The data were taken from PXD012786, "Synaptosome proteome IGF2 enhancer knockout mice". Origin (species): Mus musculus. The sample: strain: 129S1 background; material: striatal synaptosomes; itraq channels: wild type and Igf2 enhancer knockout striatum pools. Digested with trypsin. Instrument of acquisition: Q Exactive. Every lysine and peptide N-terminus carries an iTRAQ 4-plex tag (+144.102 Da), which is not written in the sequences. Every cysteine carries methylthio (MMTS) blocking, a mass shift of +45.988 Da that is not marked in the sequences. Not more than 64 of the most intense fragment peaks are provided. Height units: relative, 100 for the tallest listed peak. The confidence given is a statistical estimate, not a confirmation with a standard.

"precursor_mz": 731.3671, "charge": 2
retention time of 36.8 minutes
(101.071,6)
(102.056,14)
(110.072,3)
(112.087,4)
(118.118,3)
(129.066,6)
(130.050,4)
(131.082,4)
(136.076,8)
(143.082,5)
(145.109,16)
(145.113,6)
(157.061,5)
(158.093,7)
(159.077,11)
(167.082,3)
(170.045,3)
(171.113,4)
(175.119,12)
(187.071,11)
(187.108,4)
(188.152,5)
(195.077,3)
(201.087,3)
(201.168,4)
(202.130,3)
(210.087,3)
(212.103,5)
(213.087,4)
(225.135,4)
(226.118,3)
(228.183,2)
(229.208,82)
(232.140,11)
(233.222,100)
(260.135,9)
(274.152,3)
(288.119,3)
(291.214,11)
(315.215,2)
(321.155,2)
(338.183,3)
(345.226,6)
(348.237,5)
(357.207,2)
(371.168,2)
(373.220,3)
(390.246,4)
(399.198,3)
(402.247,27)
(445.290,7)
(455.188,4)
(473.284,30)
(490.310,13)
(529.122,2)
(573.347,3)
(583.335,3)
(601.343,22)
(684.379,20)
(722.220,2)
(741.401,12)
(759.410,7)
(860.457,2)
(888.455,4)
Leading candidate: SLGAQTGEAAASSAP, probability 99%
PTMs: only the fixed ones | Elemental formula: C57[13C]3H100N17[15N]O24 | Precursor mass error: -2.2 ppm | Cleavages seen: 8 of 14 | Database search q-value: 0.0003 | Protein match: Copine-7 (Cpne7, Q0VE82) | Species: Mus musculus | Residues whose order the peaks leave open: T6-G7, A9-S13, A14-P15
Peak annotations:
mz,ion
101.071,immonium Q
102.056,immonium E
145.109,tag ion
187.108,y2
232.140,b1
288.119,internal TGE
345.226,b2
402.247,b3
445.290,a4
473.284,b4
573.347,a5
583.335,b5-H2O
601.343,b5
684.379,b6-H2O
741.401,b7-H2O
759.410,b7
860.457,a8
888.455,b8